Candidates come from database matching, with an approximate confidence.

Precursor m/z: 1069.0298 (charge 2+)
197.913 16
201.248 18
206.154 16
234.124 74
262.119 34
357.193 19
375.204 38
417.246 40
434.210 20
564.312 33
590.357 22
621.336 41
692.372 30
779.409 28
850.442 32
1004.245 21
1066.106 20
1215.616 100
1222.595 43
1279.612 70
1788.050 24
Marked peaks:
  1215.62 y13-CH4SO
  234.12 a2
  1279.61 y13
  1222.60 y12
  621.34 y6
  417.25 y4
  375.20 b3
  262.12 b2
  564.31 y5
  850.44 y9
  692.37 y7
  779.41 y8
  357.19 b3-H2O
Candidate sequences:
* NFINQQLGPQM(+15.99)ASAGFGNVK, probability 0.99
PTMs: oxidation on M11
Elemental formula: C93H145N27O29S
Calculated monoisotopic mass: 2136.0422 Da
Mass error: +1.3 ppm
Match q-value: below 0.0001
Measured neutral mass: 2136.045 Da
Order not fixed by the main ion series: N1-F2, N4-L7, P9-M11, G17-K20

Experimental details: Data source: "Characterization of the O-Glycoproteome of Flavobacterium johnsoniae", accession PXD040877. organism=Flavobacterium johnsoniae UW101. Conditions of this sample: strain: UW101; extract: SDS-PAGE gel bands, trypsin digest. Protease for the digest: trypsin. The mass spectrometer used for acquisition was Orbitrap Fusion Lumos.